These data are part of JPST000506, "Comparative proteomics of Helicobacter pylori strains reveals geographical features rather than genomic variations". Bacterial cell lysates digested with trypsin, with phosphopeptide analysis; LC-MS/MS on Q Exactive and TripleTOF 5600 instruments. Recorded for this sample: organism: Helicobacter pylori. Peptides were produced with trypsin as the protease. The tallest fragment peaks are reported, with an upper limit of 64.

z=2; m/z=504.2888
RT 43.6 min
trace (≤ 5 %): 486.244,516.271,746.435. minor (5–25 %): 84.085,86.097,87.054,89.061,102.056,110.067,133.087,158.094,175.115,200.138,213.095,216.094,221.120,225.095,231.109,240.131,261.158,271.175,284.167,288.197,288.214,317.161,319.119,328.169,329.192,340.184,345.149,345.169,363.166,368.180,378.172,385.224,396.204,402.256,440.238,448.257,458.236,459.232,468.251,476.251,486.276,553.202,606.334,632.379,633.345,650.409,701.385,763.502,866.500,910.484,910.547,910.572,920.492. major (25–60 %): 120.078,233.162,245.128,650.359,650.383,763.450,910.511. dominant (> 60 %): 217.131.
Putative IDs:
1. PFIFTNIR (confidence 99%)
Modified residues: none | Organism: Helicobacter pylori | Stretches of unproven order: F4-T5
Peak labels:
ion	m/z
immonium L/I	86.097
immonium N	87.054
y1-17	158.094
y1	175.115
int. TN	216.094
a2	217.131
int. FI-28	233.162
b2	245.128
int. FI	261.158
y2-17	271.175
y2	288.197
y5-17^2	317.161
int. FTN-18	345.149
int. FTN	363.166
y3-17	385.224
y3	402.256
int. IFTN	476.251
y4-17	486.276
b5	606.334
y5-17	633.345
y5	650.359
y6-17	746.435
y6	763.450
y7	910.511